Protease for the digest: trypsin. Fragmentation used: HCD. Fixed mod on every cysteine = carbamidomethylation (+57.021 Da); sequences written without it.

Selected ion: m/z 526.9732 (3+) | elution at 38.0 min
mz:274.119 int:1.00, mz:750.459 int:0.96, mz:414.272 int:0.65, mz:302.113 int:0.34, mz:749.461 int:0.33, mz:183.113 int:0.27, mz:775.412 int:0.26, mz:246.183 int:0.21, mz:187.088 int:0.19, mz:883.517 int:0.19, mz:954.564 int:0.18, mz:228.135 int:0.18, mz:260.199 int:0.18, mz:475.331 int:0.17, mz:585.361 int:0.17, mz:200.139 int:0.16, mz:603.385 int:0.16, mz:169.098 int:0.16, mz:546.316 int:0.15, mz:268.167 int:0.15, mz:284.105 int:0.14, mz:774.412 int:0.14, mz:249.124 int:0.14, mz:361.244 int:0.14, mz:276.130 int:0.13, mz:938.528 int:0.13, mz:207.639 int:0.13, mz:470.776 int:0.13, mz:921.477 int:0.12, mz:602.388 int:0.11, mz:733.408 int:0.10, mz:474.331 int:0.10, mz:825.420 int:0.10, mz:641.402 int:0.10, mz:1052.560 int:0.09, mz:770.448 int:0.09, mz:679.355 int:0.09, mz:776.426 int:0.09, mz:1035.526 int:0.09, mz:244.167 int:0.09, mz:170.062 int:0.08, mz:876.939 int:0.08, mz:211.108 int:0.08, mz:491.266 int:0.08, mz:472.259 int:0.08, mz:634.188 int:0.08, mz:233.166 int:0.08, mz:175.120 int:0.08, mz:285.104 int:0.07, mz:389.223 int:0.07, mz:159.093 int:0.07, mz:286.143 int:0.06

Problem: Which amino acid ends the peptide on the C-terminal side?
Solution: Lysine, symbol K.

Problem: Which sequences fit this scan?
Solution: LNLFHAIENIPAVK (99%)

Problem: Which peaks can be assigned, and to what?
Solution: 200.139 a2 | 207.639 y4++ | 211.108 b2-NH3 | 228.135 b2 | 246.183 y2 | 268.167 int PAV | 414.272 y4 | 546.316 y10++ | 641.402 y6 | 679.355 b6-NH3 | 733.408 y13++ | 770.448 y7 | 883.517 y8 | 921.477 b8-NH3 | 938.528 b8 | 954.564 y9 | 1035.526 b9-NH3 | 1052.560 b9